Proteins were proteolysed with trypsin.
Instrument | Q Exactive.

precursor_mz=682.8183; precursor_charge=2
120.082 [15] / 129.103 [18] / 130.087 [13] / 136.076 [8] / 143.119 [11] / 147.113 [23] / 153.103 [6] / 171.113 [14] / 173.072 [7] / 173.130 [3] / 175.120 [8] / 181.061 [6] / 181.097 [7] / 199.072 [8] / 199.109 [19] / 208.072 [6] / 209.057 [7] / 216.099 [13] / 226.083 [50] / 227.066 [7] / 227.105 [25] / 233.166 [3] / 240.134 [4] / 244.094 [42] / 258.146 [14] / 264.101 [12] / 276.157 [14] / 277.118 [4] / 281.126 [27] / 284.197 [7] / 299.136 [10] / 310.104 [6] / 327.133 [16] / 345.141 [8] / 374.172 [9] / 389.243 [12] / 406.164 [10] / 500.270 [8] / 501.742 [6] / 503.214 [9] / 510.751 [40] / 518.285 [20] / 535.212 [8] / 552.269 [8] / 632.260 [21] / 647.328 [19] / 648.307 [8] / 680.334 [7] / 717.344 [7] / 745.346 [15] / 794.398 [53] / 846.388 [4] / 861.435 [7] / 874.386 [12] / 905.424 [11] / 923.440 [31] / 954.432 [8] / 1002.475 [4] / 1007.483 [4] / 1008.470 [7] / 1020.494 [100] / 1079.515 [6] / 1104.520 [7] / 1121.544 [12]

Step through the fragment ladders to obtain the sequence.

The precursor's neutral mass is 1363.622 Da, given m/z 682.8183 and charge 2+.

y ladder from the C-terminus, baseline water + proton = 19.018:
y1 147.113: +128.095 = K
y2 276.157: +129.044 = E
y3 389.243: +113.086 = L/I
y4 518.285: +129.042 = E
y5 647.328: +129.043 = E
y6 794.398: +147.070 = F
y7 923.440: +129.042 = E
y8 1020.494: +97.054 = P
y9 1121.544: +101.050 = T
Step from the final y ion to the whole peptide (MH+): 243.09 = possibly D + Q, or E + N, or G + W (order not shown)

b ladder, read from the N-terminal end, beginning with a proton (1.007):
b2 244.094: +243.087 = possibly D + Q, or E + N, or G + W (order not shown)
b3 345.141: +101.047 = T

That gives <243.087>TPEFEELEK; these steps do not settle the rest. Mass does not tell L from I, so L stands for either.

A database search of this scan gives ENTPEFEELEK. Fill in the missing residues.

243.087 Da is EN, whose residues add up to 243.086.
Whole peptide: calculated 1363.614 Da, measured 1363.622.

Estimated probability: 0.99
Fragment matches:
ion	m/z
y_8	1020.49
y_6	794.40
b_2-18	226.08
b_2	244.09
y_8^2	510.75
y_7	923.44
internal-PE	227.11
y_1	147.11
internal-PEFEE	632.26
y_4	518.29
internal-TP	199.11
y_5	647.33
y_1-18	129.10
b_3-18	327.13
imm F	120.08
internal-PEFEEL	745.35
y_2	276.16
y_2-18	258.15
internal-TP-28	171.11
y_1-17	130.09
a_2	216.10
y_3	389.24
y_9	1121.54
y_7-18	905.42
internal-EFE	406.16
internal-PEF	374.17
internal-PEFE	503.21
y_9-18^2	552.27
b_3	345.14
y_4-18	500.27
internal-TP-18	181.10
b_2-17	227.07
y_9-17	1104.52
y_8-18^2	501.74
internal-EF	277.12
y_8-18	1002.48